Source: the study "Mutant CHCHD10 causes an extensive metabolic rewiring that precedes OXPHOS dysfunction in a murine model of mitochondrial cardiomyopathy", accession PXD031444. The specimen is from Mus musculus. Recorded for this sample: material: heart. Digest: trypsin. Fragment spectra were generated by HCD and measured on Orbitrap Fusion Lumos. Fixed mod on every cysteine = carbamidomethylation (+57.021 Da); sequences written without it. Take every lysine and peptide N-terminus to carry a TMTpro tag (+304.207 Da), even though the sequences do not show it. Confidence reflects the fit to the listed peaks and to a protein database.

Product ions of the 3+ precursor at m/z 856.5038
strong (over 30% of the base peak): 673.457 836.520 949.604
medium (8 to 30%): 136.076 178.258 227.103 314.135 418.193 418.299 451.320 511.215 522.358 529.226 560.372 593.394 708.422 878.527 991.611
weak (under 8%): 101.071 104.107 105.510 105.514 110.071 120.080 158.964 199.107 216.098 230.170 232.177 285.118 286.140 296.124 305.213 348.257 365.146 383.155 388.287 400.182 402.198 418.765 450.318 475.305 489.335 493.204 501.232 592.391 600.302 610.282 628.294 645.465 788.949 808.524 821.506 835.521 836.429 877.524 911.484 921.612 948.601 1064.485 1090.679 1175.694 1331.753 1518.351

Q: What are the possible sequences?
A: IAALYIPESSQVIGLDAAK
Probability: 99%

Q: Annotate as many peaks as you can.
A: 451.320 (y1); 522.358 (y2); 593.394 (y3); 708.422 (y4); 821.506 (y5); 878.527 (y6); 991.611 (y7); 1090.679 (y8); 418.299 (b1); 489.335 (b2); 560.372 (b3); 673.457 (b4); 836.520 (b5); 949.604 (b6); 1175.694 (b8); 1331.753 (b10-18); 645.465 (a4); 808.524 (a5); 921.612 (a6); 199.107 (PE-28 internal); 216.098 (SQ internal); 227.103 (PE internal); 286.140 (GLD internal); 296.124 (PES-18 internal); 314.135 (PES internal); 402.198 (SSQV internal); 529.226 (PESSQ internal); 628.294 (PESSQV internal); 101.071 (Imm-Q); 136.076 (Imm-Y); 305.213 (intact tag)